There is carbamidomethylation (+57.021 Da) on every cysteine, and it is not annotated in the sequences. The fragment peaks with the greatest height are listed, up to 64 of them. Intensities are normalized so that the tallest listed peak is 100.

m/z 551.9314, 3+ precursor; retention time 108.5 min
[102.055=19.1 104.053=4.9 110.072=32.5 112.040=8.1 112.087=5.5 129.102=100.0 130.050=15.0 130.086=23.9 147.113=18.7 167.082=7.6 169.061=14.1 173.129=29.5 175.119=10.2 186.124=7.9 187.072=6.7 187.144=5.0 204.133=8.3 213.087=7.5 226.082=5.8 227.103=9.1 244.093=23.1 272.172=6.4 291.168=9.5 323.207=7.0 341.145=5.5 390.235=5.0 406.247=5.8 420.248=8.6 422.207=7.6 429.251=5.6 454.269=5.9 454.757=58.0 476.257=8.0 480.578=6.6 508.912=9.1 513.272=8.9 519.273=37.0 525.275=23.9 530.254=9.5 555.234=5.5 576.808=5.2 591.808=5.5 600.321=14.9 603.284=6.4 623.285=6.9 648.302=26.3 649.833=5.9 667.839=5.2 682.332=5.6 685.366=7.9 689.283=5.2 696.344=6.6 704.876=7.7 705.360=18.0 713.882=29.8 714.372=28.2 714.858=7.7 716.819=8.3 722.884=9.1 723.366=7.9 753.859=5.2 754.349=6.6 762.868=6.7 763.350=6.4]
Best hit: [Acetyl]-SGGLGLRRS[Phospho]PEMSGK
Confidence in the match: 0.99
Close rivals: n/a
Chemical formula: C64H113N22O25PS | Calculated mass: 1652.7706 Da | Matched intensity: 57% | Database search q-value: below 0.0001 | Protein's organism: Homo sapiens | Observed mass: 1652.772 Da | Residues whose order the peaks leave open: L4-R8, P10-E11
Peak identities: y1-H2O at 129.102; b9-H3PO4++ at 454.757; parent-H3PO4+++ at 519.273; y14-H3PO4++ at 713.882; y6 at 648.302; y1-NH3 at 130.086; b3 at 244.093; a1 at 102.055; y1 at 147.113; b1 at 130.050; y11-H3PO4++ at 600.321; b2-H2O at 169.061; y3 at 291.168; PE internal at 227.103; b8++ at 420.248; y2 at 204.133; b13-H2O++ at 716.819; y2-H2O at 186.124; y13-H3PO4++ at 685.366; y4 at 422.207; b2 at 187.072; y14++ at 762.868; b3-H2O at 226.082; R-NH3 immonium at 112.087; y14-H2O++ at 753.859; M immonium at 104.053

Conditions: Derived from Homo sapiens. Digest: trypsin. MS2 spectra: HCD, acquired on Q Exactive Plus.